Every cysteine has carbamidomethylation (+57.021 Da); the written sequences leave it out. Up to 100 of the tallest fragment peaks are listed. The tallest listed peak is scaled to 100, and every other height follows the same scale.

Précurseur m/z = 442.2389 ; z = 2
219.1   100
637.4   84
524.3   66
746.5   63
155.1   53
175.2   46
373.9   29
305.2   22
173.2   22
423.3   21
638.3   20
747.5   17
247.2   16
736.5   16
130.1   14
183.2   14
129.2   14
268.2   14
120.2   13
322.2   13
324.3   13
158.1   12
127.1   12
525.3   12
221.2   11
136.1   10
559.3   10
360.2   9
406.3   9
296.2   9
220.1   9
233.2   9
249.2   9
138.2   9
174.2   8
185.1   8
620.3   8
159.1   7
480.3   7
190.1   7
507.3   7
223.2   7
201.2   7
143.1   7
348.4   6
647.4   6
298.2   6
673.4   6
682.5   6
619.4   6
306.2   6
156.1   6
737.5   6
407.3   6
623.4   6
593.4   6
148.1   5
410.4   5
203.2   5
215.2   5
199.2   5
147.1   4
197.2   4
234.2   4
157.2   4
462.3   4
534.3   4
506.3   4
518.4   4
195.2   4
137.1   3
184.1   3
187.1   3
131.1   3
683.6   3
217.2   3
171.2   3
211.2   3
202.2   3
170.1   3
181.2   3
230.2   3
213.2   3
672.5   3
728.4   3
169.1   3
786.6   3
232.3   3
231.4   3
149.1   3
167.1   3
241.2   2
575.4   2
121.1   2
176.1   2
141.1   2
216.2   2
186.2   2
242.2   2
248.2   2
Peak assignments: 158.1 [y1-NH3]; 175.2 [y1]; 219.1 [a2]; 247.2 [b2]; 305.2 [y2-NH3]; 322.2 [y2]; 360.2 [b3]; 406.3 [y3-NH3]; 423.3 [y3]; 506.3 [y4-H2O]; 507.3 [y4-NH3]; 524.3 [y4]; 525.3 [y4 13C]; 619.4 [y5-H2O]; 620.3 [y5-NH3]; 637.4 [y5]; 638.3 [y5 13C]; 736.5 [y6]; 737.5 [y6 13C]
Top candidate: M[Oxidation]VLTTFR (confidence 99%)
Mods: oxidation on M1; Monoisotopic mass: 882.4633 Da; Share of listed intensity explained: 44%; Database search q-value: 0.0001; Protein match: Pyridoxamine 5'-phosphate oxidase-related FMN-binding protein (MSMEI_6313, I7GGH2); Precursor neutral mass: 882.463 Da; Order not fixed by the main ion series: none

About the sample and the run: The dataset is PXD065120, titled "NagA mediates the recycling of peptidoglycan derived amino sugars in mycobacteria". Species sampled: Mycolicibacterium smegmatis. Sample details: material: whole cells; medium: Middlebrook 7H9; time: mid-exponential phase (OD600 0.8); genotype: wild type. Proteins were cut into peptides with trypsin. Measurements were performed with Orbitrap Fusion as the instrument. Low-resolution MS/MS; allow 0.5 m/z on fragment masses.